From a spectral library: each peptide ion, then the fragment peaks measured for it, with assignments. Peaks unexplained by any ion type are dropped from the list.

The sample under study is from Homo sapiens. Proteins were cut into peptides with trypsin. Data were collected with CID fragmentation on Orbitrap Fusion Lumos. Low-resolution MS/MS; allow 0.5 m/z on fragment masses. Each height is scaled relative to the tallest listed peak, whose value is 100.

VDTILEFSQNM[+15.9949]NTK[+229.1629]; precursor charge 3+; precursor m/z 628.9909
607.87|100 y8++
534.30|68 y7++
672.40|36 y9++
671.37|26 b6
818.37|23 b7
728.92|21 y10++
598.98|17 y8-H2O++
525.50|15 y7-H2O++
542.28|13 b5
376.24|12 y1
663.48|11 y9-H2O++
755.53|9 b13++
653.29|6 b6-H2O
819.36|6 b7 M+1
591.28|5 y3
477.26|4 y2
429.25|3 b4
411.20|3 b4-H2O
1033.46|3 b9
573.28|2 y3-H2O
905.43|2 b8
592.25|2 y3 M+1
Conf.: 0.99